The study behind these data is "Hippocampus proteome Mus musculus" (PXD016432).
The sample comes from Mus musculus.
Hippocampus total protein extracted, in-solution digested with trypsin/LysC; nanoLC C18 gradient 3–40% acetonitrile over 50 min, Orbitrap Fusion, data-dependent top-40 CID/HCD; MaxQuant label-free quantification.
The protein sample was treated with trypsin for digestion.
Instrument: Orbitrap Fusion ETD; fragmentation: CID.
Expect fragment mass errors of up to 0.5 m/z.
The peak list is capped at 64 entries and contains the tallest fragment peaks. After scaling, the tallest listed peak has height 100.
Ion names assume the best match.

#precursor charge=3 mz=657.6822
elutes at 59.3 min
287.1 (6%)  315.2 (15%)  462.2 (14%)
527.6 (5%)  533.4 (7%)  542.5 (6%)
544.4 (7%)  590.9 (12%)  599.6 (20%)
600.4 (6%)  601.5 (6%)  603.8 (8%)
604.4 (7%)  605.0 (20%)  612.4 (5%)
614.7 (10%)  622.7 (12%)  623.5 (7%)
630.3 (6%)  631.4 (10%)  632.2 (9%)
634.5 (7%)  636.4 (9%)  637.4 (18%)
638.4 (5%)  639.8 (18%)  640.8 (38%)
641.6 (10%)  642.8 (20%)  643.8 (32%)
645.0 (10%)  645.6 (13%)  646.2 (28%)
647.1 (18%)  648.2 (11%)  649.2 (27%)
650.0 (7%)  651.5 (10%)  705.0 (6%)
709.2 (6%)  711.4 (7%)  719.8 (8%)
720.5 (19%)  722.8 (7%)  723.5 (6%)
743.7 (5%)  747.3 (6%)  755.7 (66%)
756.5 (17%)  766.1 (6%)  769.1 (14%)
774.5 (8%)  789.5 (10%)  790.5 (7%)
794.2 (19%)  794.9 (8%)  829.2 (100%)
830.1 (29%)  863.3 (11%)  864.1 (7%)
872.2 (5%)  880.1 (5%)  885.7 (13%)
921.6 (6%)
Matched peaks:
  287.1 a3
  315.2 b3
  462.2 b4
  542.5 y10(2+)
  599.6 y11(2+)
  636.4 b12-H2O(2+)
  645.6 b12(2+)
  719.8 y13(2+)
  755.7 y14(2+)
  774.5 b7
  829.2 y15(2+)
  885.7 y16(2+)
Top candidate: [Carbamyl]-SALFAQINQGESITHALK
Confidence: tentative, 40%
Competing matches: something unlisted, tentative, 60%
Precursor neutral mass: 1970.025 Da